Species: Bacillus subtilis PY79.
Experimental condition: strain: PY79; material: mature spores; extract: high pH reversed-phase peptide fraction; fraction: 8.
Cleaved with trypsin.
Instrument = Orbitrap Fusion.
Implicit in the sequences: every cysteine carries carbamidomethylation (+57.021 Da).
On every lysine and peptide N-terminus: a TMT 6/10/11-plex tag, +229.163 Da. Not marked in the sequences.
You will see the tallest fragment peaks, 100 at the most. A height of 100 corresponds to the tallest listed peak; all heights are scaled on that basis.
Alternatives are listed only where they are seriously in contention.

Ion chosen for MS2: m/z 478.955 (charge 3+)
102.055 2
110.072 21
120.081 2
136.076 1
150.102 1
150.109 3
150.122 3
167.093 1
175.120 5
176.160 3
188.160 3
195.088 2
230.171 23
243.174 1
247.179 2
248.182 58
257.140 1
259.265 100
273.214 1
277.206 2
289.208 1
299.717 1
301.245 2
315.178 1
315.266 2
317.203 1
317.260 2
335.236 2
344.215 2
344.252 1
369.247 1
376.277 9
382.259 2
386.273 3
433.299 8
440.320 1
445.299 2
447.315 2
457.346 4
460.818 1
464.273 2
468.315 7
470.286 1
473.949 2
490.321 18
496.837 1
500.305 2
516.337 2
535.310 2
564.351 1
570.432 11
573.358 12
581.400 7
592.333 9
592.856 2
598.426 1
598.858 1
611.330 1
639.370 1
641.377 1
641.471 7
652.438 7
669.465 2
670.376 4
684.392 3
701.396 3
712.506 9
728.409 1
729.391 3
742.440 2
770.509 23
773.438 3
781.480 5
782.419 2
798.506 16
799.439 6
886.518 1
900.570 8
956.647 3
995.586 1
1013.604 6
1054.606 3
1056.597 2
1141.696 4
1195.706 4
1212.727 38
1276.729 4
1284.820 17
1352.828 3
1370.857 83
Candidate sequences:
#1 RVIAEM(+15.99)GGK (99%)
Molecular formula: C56[13C]8H113N15[15N]2O17S
Monoisotopic mass: 1433.8430 Da
Neutral mass: 1433.843 Da
Residues the ladder does not order: none
What each peak is: 102.055 is imm. E; 230.171 is cleaved tag; 243.174 is b2 2+; 299.717 is b3 2+; 335.236 is b4 2+; 376.277 is y1; 386.273 is b1; 433.299 is y2; 457.346 is a2; 464.273 is b6-H2O 2+; 468.315 is b2-NH3; 490.321 is y3; 570.432 is a3; 573.358 is y4-CH4SO; 581.400 is b3-NH3; 598.426 is b3; 641.471 is a4; 652.438 is b4-NH3; 669.465 is b4; 770.509 is a5; 773.438 is y6-CH4SO; 781.480 is b5-NH3; 798.506 is b5; 886.518 is y7-CH4SO; 995.586 is b8-CH4SO